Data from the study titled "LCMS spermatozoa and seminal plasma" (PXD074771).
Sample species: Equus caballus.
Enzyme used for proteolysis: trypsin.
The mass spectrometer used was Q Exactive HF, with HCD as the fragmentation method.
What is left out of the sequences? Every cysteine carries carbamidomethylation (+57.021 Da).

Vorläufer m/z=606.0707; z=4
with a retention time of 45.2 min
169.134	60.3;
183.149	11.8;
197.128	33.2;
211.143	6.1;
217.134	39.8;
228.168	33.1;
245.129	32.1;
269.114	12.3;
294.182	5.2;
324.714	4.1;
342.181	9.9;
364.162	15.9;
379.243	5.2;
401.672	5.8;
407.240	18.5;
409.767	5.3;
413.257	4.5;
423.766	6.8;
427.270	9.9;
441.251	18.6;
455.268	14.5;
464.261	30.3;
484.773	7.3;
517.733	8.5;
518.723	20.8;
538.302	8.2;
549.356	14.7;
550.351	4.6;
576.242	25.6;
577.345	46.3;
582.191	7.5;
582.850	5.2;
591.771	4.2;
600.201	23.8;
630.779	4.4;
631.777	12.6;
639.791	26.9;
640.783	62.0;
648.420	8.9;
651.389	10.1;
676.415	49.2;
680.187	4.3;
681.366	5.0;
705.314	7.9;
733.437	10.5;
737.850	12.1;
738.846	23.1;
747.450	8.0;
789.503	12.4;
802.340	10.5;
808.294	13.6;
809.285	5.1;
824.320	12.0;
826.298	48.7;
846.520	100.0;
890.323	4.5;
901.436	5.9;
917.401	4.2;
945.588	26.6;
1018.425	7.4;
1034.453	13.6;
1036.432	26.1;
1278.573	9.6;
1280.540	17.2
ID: AVVHGIVLGVPVPFPIPEPDGCK with an aluminium ion in place of three protons (+23.958 Da) (unlocalised)
Confidence: 90%
Protein's organism: Equus caballus | Precursor neutral mass: 2420.254 Da
Marked peaks:
| m/z | ion |
|---|---|
| 364.162 | y3 |
| 576.242 | y5 |
| 826.298 | y7 |
| 1036.432 | y9 |
| 518.723 | y9^2 |
| 1280.540 | y11 |
| 640.783 | y11^2 |
| 738.846 | y13^2 |
| 407.240 | b4 |
| 464.261 | b5 |
| 577.345 | b6 |
| 676.415 | b7 |
| 789.503 | b8 |
| 846.520 | b9 |
| 423.766 | b9^2 |
| 945.588 | b10 |
| 808.294 | y7-H2O |
| 809.285 | y7-NH3 |
| 1018.425 | y9-H2O |
| 631.777 | y11-H2O^2 |
| 379.243 | a4 |
| 648.420 | a7 |
| 169.134 | internal-VP-CO |
| 183.149 | internal-PI-CO |
| 197.128 | internal-VP |
| 211.143 | internal-PI |
| 217.134 | internal-PF-CO |
| 245.129 | internal-PF |
| 294.182 | internal-PVP |
| 342.181 | internal-PFP |
| 441.251 | internal-PVPF |
| 455.268 | internal-PFPI |
| 538.302 | internal-PVPFP |
| 651.389 | internal-PVPFPI |
| 705.314 | internal-PFPIPE[+23.9581] |